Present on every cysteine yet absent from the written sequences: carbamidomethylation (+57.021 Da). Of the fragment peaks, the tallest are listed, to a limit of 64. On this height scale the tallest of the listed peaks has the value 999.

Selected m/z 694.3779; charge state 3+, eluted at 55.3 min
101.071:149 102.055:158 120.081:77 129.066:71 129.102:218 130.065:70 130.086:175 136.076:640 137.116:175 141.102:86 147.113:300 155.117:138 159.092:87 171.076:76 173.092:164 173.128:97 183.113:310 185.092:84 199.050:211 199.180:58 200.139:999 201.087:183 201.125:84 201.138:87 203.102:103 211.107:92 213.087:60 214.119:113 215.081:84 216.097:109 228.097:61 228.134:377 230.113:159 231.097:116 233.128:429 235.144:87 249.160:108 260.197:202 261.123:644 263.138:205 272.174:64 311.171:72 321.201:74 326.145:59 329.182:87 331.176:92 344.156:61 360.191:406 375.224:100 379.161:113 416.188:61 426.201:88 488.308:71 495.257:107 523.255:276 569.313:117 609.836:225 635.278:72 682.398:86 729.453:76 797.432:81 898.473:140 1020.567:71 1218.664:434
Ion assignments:
| m/z | ion |
|---|---|
| 569.313 | y7 |
| 682.398 | y8 +L |
| 797.432 | y9 +D |
| 898.473 | y10 +T |
| 1218.664 | y13 +PSK[Label:13C(6)15N(2)] |
| 609.836 | y13++ |
| 228.134 | b2 +NL |
| 137.116 | y1-H2O |
| 211.107 | b2-NH3 |
| 200.139 | a2 |
| 214.119 | internal-AAA |
| 216.097 | internal-AGS |
| 321.201 | internal-PSK[Label:13C(6)15N(2)] |
| 360.191 | internal-PYV |
| 426.201 | internal-YVY |
| 523.255 | internal-PYVY |
| 136.076 | immonium Y |
Rank 1: NLPYVYIPSK[Label:13C(6)15N(2)]TDLGAAAGSK[Label:13C(6)15N(2)]
Assignment confidence: fairly confident
PTMs: a heavy SILAC label on K10 and a heavy SILAC label on K20
Elemental formula: C82[13C]12H149N19[15N]4O29
Theoretical neutral mass: 2080.1176 Da
Precursor error: -2.7 ppm
Intensity explained: 41%
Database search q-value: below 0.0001
From protein: H/ACA ribonucleoprotein complex subunit 2 (NHP2, Q9NX24)
Organism: Homo sapiens
Neutral mass: 2080.112 Da

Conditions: The sample material stems from Homo sapiens. Sample conditions: strain: HEK293T; material: nuclear extract pull-down; extract: mononucleosome pull-down, in-gel digest; bait: H2AK119ub1 mononucleosome and unmodified H2A mononucleosome mixed. The peptides come from proteins digested with trypsin. The instrument in this experiment was Q Exactive; ions were fragmented by HCD.